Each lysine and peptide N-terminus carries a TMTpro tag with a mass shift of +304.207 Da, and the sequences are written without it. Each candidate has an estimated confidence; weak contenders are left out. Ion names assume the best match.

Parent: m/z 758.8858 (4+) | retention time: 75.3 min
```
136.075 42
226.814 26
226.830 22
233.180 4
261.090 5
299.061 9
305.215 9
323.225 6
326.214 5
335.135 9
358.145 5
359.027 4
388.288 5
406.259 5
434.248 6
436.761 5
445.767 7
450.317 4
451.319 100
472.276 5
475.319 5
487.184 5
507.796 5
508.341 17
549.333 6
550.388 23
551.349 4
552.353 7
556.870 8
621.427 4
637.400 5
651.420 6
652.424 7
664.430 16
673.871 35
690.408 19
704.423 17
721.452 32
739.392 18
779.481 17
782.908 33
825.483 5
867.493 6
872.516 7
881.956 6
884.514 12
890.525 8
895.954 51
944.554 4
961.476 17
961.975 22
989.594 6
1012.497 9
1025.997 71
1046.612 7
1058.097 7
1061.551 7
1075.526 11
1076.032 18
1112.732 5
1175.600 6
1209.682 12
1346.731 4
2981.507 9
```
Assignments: none
Leading candidate: no peptide assigned
Measured neutral mass: 3031.514 Da

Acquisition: The peptides come from proteins digested with trypsin. Instrument of acquisition: Orbitrap Fusion Lumos.